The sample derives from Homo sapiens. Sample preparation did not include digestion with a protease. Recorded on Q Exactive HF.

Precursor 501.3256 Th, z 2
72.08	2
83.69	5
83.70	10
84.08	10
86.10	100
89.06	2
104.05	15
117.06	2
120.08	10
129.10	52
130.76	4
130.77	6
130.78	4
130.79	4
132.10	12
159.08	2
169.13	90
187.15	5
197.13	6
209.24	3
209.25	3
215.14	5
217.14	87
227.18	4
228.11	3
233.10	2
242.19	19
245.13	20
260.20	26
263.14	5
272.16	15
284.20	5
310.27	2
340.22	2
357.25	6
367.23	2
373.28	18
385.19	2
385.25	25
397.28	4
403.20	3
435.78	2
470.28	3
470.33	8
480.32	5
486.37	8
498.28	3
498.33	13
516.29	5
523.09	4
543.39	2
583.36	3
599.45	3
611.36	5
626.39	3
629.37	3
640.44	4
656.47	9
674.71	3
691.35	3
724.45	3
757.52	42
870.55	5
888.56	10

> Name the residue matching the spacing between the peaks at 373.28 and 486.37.
gap=113.09; residue=leucine or isoleucine (L/I); residue mass=113.08

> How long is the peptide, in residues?
Residue count: 9.

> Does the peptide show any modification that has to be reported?
No reportable modification.

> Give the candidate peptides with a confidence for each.
LMTGLILKL - confident

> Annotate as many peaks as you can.
* 84.08 = K-NH3 immonium
* 86.10 = L/I immonium
* 104.05 = M immonium
* 132.10 = y1
* 159.08 = internal-TG
* 217.14 = a2
* 227.18 = internal-LI
* 233.10 = internal-MT
* 242.19 = y2-H2O
* 245.13 = b2
* 260.20 = y2
* 272.16 = internal-TGL
* 284.20 = internal-GLI
* 373.28 = y3
* 385.19 = b4-H2O
* 385.25 = internal-TGLI
* 397.28 = internal-GLIL
* 403.20 = b4
* 435.78 = b8^2+
* 486.37 = y4
* 498.28 = b5-H2O
* 516.29 = b5
* 599.45 = y5
* 611.36 = b6-H2O
* 629.37 = b6
* 656.47 = y6
* 724.45 = b7-H2O
* 757.52 = y7
* 870.55 = b8
* 888.56 = y8

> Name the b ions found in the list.
b2, b4, b5, b6 and b8.